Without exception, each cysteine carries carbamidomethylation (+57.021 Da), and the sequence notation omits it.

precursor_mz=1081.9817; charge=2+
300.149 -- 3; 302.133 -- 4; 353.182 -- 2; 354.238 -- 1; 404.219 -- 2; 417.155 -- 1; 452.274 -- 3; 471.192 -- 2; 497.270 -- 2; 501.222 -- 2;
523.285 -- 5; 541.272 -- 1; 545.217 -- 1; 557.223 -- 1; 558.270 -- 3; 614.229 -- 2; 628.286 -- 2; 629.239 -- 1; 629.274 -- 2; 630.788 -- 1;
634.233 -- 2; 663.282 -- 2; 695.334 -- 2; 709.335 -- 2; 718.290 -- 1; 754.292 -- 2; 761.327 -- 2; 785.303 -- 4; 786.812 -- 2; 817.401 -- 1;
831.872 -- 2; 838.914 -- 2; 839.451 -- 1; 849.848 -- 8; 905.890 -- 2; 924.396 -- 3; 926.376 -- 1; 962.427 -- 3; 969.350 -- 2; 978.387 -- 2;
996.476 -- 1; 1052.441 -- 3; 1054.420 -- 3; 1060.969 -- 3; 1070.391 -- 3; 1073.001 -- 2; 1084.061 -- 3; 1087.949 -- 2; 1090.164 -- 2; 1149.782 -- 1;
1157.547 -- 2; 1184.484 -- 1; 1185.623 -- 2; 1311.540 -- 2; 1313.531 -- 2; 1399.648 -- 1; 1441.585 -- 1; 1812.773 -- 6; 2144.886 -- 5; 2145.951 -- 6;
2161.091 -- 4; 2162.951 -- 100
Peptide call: [Gln->pyro-Glu]-QQLLGAEEQMQDMQDKCK
Estimated confidence: 90%
Also possible: nothing close
PTMs: cyclisation to pyroglutamate on the N-terminus
Chemical formula: C87H143N25O33S3
Monoisotopic mass: 2161.9442 Da
Mass error: +2.1 ppm
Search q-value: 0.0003
Ions assigned:
y7: 924.396
y8: 1052.441
y10: 1311.540
y15^2: 905.890
y16^2: 962.427
b3: 353.182
b5: 523.285
prec: 2162.951

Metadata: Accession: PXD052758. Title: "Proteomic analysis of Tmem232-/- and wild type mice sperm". The sample originates from Mus musculus. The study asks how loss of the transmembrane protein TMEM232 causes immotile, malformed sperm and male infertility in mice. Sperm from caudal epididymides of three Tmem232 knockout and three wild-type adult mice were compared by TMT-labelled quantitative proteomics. Recorded for this sample: material: sperm from caudal epididymis; time: 8 weeks old; multiplexed genotypes: Tmem232 knockout and wild type. The proteins had been digested by trypsin. Source instrument: timsTOF Pro. Fragments with a clear isotope pattern were recalculated as singly charged ions.